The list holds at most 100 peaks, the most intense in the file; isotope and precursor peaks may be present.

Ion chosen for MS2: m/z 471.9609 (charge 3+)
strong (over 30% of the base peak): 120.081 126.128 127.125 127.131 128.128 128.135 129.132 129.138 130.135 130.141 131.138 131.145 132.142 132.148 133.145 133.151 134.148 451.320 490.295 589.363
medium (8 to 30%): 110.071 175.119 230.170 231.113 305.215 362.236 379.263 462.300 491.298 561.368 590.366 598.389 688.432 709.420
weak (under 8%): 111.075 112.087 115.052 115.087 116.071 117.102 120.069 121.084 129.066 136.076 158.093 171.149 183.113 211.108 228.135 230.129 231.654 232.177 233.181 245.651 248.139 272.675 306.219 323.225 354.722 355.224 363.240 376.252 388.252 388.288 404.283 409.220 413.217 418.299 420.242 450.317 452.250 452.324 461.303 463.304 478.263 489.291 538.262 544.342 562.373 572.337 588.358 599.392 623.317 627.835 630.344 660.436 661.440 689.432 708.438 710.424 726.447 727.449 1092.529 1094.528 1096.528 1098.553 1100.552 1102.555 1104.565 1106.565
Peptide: [TMTpro]-GQVVQFK[TMTpro] [99%]
Mods: a TMTpro tag on the N-terminus and a TMTpro tag on K7
Molecular formula: C53[13C]14H110N12[15N]4O16
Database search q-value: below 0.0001
Species: Homo sapiens
Order not shown by the fragments: none
Explained peaks: 490.295 [b(2)] | 589.363 [b(3)] | 128.128 [tag reporter] | 127.131 [tag reporter] | 126.128 [tag reporter] | 131.138 [tag reporter] | 130.135 [tag reporter] | 133.145 [tag reporter] | 133.151 [tag reporter] | 128.135 [tag reporter] | 130.141 [tag reporter] | 132.142 [tag reporter] | 131.145 [tag reporter] | 127.125 [tag reporter] | 129.132 [tag reporter] | 129.138 [tag reporter] | 134.148 [tag reporter] | 132.148 [tag reporter] | 451.320 [y(1)] | 120.081 [imm(F)] | 598.389 [y(2)] | 561.368 [a(3)] | 362.236 [b(1)] | 462.300 [a(2)] | 491.298 [b(2)+i] | 305.215 [cleaved tag] | 688.432 [b(4)] | 590.366 [b(3)+i] | 709.420 [y(3)-NH3] | 726.447 [y(3)] | 452.324 [y(1)+i] | 599.392 [y(2)+i] | 562.373 [a(3)+i] | 660.436 [a(4)] | 228.135 [int. QV] | 121.084 [imm(F)+i] | 708.438 [y(3)-H2O] | 710.424 [y(3)-NH3+i] | 463.304 [a(2)+i] | 572.337 [b(3)-NH3] | 689.432 [b(4)+i] | 363.240 [b(1)+i] | 727.449 [y(3)+i] | 661.440 [a(4)+i] | 306.219 [cleaved tag+i]

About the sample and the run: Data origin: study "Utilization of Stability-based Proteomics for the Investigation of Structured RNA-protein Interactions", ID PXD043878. organism=Homo sapiens. Sample details: strain: LNCaP; material: nuclear lysate. The proteins were cleaved with trypsin. The fragmentation method was HCD, and the measurements were made on Orbitrap Exploris 480.